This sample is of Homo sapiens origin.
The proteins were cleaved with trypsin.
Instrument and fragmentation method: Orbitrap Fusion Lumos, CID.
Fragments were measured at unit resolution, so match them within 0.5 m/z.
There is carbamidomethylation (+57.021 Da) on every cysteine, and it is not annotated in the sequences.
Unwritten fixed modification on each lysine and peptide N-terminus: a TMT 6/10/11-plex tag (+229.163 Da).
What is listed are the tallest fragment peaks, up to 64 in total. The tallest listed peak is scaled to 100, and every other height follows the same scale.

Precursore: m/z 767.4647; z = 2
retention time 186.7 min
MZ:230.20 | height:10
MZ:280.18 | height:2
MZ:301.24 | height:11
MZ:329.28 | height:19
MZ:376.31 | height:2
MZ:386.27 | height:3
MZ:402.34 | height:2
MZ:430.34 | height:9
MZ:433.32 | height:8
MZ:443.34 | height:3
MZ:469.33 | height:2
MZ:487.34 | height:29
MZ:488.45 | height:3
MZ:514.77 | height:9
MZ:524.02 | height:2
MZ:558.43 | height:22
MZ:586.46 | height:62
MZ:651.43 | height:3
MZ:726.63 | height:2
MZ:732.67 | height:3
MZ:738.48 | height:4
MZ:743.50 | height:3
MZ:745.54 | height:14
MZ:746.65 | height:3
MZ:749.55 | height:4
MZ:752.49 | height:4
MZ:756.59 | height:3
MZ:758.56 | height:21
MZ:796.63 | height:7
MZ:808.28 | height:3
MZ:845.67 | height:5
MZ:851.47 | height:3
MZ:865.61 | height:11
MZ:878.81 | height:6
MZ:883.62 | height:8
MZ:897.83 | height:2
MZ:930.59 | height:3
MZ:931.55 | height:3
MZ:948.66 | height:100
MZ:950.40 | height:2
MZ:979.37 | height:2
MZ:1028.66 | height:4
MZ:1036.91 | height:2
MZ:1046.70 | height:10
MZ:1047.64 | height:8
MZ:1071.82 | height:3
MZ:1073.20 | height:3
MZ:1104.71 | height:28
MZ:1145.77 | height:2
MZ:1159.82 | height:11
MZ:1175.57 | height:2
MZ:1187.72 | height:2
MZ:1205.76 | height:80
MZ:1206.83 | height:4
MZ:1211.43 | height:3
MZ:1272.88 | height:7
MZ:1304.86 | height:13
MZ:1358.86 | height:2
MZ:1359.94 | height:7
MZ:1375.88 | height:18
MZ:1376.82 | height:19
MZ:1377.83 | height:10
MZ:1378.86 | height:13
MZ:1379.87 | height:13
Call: VTGVPLSYLLSR
Reliability: almost certain
Modifications: only the fixed ones
Precursor error: +1.3 ppm
Share of listed intensity explained: 69%
Backbone bonds with an ion: 11 of 11
Species: Homo sapiens
Assigned peaks:
MZ:230.20 | height:10 | ann:none
MZ:280.18 | height:2 | ann:none
MZ:301.24 | height:11 | ann:a1
MZ:329.28 | height:19 | ann:b1
MZ:376.31 | height:2 | ann:none
MZ:386.27 | height:3 | ann:none
MZ:402.34 | height:2 | ann:a2
MZ:430.34 | height:9 | ann:b2
MZ:433.32 | height:8 | ann:none
MZ:443.34 | height:3 | ann:none
MZ:469.33 | height:2 | ann:b3-H2O
MZ:487.34 | height:29 | ann:b3
MZ:488.45 | height:3 | ann:none
MZ:514.77 | height:9 | ann:none
MZ:524.02 | height:2 | ann:none
MZ:558.43 | height:22 | ann:a4
MZ:586.46 | height:62 | ann:b4
MZ:651.43 | height:3 | ann:y5
MZ:726.63 | height:2 | ann:none
MZ:732.67 | height:3 | ann:none
MZ:738.48 | height:4 | ann:y6
MZ:743.50 | height:3 | ann:none
MZ:745.54 | height:14 | ann:none
MZ:746.65 | height:3 | ann:none
MZ:749.55 | height:4 | ann:none
MZ:752.49 | height:4 | ann:none
MZ:756.59 | height:3 | ann:none
MZ:758.56 | height:21 | ann:precursor-H2O++
MZ:796.63 | height:7 | ann:b6
MZ:808.28 | height:3 | ann:none
MZ:845.67 | height:5 | ann:none
MZ:851.47 | height:3 | ann:y7
MZ:865.61 | height:11 | ann:b7-H2O
MZ:878.81 | height:6 | ann:none
MZ:883.62 | height:8 | ann:b7
MZ:897.83 | height:2 | ann:none
MZ:930.59 | height:3 | ann:y8-H2O
MZ:931.55 | height:3 | ann:y8-NH3
MZ:948.66 | height:100 | ann:y8
MZ:950.40 | height:2 | ann:none
MZ:979.37 | height:2 | ann:none
MZ:1028.66 | height:4 | ann:b8-H2O
MZ:1036.91 | height:2 | ann:none
MZ:1046.70 | height:10 | ann:b8
MZ:1047.64 | height:8 | ann:none
MZ:1071.82 | height:3 | ann:none
MZ:1073.20 | height:3 | ann:none
MZ:1104.71 | height:28 | ann:y10
MZ:1145.77 | height:2 | ann:none
MZ:1159.82 | height:11 | ann:b9
MZ:1175.57 | height:2 | ann:none
MZ:1187.72 | height:2 | ann:y11-H2O
MZ:1205.76 | height:80 | ann:y11
MZ:1206.83 | height:4 | ann:y11 isotope
MZ:1211.43 | height:3 | ann:none
MZ:1272.88 | height:7 | ann:b10
MZ:1304.86 | height:13 | ann:none
MZ:1358.86 | height:2 | ann:none
MZ:1359.94 | height:7 | ann:b11
MZ:1375.88 | height:18 | ann:none
MZ:1376.82 | height:19 | ann:none
MZ:1377.83 | height:10 | ann:none
MZ:1378.86 | height:13 | ann:none
MZ:1379.87 | height:13 | ann:none